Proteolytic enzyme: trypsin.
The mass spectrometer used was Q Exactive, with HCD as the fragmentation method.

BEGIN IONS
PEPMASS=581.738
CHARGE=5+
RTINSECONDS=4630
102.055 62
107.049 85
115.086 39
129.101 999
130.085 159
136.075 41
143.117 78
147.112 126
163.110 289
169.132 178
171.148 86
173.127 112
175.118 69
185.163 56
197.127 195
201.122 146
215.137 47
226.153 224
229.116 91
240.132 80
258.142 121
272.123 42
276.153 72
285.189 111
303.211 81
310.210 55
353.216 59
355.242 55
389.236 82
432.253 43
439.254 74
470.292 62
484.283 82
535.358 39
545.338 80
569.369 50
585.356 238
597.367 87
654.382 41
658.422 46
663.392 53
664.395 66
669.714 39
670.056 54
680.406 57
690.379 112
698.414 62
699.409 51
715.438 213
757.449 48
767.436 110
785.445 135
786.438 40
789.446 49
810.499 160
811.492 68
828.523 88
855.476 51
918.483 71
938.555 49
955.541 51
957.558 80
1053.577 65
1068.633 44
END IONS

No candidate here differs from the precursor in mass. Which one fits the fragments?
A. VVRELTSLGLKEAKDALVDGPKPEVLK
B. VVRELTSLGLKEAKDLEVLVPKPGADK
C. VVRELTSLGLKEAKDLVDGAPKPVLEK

VVRELTSLGLKEAKDLVDGAPKPVLEK, listed as C. Matched b and y ions per candidate: 12 for A, 10 for B and 16 for C.

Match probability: 0.99
What each peak is:
mz,ion
147.112,y1 +K
276.153,y2 +E
389.236,y3 +L
585.356,y5 +PV
810.499,y7 +PK
938.555,y9 +GA
1053.577,y10 +D
669.714,y19+++
355.242,b3 +VVR
484.283,b4 +E
597.367,b5 +L
698.414,b6 +T
785.445,b7 +S
955.541,b9 +LG
1068.633,b10 +L
663.392,b12++ +KE
129.101,y1-H2O
130.085,y1-NH3
258.142,y2-H2O
470.292,y4-H2O
680.406,b6-H2O
767.436,b7-H2O
654.382,b12-H2O++
171.148,a2
569.369,a5
757.449,a7
272.123,int(VDG)
310.210,int(PVL)
439.254,int(PVLE)
535.358,int(PKPVL)
664.395,int(PKPVLE)
102.055,E immonium
Probable second peptide in the scan: KYEGLVVEIGLLEKR/3 at m/z 582.67, with y1 175.118, y2 303.211, y3 432.253, y4 545.338, y5 658.422, b6 690.379, y6 715.438, b7 789.446, y7 828.523, b8 918.483, y8 957.558